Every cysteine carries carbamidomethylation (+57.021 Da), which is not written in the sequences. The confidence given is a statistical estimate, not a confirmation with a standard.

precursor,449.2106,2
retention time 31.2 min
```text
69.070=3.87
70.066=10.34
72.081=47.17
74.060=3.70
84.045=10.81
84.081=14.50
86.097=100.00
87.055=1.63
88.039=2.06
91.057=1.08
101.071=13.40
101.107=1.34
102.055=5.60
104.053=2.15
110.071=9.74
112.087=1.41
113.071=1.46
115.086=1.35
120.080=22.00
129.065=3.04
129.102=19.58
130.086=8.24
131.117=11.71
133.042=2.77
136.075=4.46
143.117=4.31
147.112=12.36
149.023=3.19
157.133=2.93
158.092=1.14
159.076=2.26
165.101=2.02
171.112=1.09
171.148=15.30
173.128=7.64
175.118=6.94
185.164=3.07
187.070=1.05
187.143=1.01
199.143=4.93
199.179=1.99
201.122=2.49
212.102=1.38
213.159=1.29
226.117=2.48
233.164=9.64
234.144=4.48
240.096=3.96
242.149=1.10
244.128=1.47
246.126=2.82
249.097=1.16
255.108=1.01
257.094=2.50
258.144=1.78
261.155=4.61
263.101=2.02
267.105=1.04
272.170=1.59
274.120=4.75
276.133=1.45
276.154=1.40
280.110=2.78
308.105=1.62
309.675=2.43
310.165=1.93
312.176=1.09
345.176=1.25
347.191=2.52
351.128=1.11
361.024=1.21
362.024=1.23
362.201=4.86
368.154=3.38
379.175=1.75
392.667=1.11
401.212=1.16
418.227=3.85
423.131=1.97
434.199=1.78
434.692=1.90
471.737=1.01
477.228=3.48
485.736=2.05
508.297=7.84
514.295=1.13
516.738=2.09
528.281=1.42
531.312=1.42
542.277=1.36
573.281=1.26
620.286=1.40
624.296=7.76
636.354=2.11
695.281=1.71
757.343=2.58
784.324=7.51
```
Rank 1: ICFDTNK
P(correct): 99%
PTMs: only the fixed ones
Molecular formula: C38H60N10O13S
Error: +0.5 ppm
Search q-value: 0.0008
Source protein: glutamine--fructose-6-phosphate transaminase (isomerizing) (GFPT2, A0A671WGV0)
Neutral mass: 896.407 Da
What each peak is: 74.060 = Imm-T, 84.081 = Imm-K-NH3, 86.097 = Imm-L/I, 87.055 = Imm-N, 88.039 = Imm-D, 101.107 = Imm-K, 120.080 = Imm-F, 129.102 = y1-H2O, 130.086 = y1-NH3, 133.042 = Imm-C(cam), 147.112 = y1, 244.128 = y2-NH3, 246.126 = a2, 261.155 = y2, 274.120 = b2, 345.176 = y3-NH3, 362.201 = y3, 392.667 = y6²⁺, 423.131 = internal-CFD, 477.228 = y4, 624.296 = y5, 784.324 = y6

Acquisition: Source species: Sparus aurata. Recorded for this sample: material: skin mucus; treatment: hypoxia. Digestion: trypsin. These spectra were measured on Q Exactive.